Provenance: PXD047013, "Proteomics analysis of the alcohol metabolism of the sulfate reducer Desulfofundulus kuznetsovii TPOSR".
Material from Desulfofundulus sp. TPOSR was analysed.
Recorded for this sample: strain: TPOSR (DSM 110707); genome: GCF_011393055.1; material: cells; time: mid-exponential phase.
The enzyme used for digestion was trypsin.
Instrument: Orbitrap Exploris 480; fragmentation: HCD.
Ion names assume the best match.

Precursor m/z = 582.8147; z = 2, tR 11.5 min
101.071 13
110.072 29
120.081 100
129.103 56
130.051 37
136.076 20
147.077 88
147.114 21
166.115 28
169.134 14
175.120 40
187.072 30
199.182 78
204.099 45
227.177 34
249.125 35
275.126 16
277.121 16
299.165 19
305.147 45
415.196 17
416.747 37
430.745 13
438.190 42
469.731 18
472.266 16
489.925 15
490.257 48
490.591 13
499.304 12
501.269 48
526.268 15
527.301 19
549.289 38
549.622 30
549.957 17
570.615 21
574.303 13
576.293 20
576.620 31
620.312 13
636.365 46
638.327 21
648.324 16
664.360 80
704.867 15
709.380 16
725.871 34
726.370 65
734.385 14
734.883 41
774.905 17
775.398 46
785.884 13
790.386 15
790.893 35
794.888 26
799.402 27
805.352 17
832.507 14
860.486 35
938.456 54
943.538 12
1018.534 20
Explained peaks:
y(1) +Q: 147.077
y(2) +G: 204.099
y(3) +T: 305.147
y(5) +PV: 501.269
y(6) +H: 638.327
y(8) +YH: 938.456
y(8)^2+: 469.731
y(9)^2+ +L: 526.268
b(2) +LL: 227.177
b(4) +YH: 527.301
b(5) +H: 664.360
b(7) +PV: 860.486
b(7)^2+: 430.745
y(1)-NH3: 130.051
y(2)-NH3: 187.072
b(8)-H2O^2+: 472.266
a(2): 199.182
a(4): 499.304
a(5): 636.365
parent-NH3^2+: 574.303
internal HH: 275.126
internal YHH: 438.190
Q immonium: 101.071
H immonium: 110.072
Y immonium: 136.076
Sequence: LLYHHPVTGQ - firm, 99%
Theoretical neutral mass: 1163.6087 Da
Explained intensity: 45%
Backbone bonds with an ion: 7 of 9
Neutral mass: 1163.615 Da